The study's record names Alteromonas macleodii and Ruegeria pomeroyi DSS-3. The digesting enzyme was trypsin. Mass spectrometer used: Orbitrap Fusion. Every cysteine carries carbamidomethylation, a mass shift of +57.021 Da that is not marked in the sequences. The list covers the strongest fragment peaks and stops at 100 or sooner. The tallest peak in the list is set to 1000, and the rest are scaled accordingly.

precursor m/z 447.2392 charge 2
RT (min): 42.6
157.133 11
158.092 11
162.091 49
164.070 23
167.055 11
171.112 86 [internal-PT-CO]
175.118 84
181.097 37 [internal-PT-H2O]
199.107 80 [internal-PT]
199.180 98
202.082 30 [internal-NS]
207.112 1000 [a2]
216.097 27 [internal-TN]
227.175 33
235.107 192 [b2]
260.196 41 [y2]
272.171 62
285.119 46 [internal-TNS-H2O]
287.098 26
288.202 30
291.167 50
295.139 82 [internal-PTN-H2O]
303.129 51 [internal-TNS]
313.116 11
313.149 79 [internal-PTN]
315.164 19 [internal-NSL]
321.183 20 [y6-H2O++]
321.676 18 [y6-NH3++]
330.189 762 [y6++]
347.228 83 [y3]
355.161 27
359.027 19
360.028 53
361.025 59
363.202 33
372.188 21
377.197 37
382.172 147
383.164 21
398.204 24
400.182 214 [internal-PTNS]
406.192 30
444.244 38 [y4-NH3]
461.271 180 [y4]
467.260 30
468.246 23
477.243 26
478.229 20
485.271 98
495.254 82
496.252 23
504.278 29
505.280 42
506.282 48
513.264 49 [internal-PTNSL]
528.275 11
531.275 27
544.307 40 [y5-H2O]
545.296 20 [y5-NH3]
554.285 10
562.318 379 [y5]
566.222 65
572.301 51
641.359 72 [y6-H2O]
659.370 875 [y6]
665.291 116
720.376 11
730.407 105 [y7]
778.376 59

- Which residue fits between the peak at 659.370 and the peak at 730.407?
  The two peaks differ by 71.037; this matches alanine (A), residue mass 71.037.

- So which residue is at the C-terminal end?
  Lysine (K)

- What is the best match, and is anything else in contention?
  YAPTNSLK
Est. probability: 99%

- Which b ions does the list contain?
  b2.

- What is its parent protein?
  peptidoglycan glycosyltransferase (SPO3725, Q5LM39, Ruegeria pomeroyi), residues 361 to 368.

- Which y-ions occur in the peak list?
  y2, y3, y4, y5, y6 and y7.

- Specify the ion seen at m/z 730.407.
  Assignment for m/z 730.407: y7, i.e. the last 7 residues (APTNSLK), charge 1+.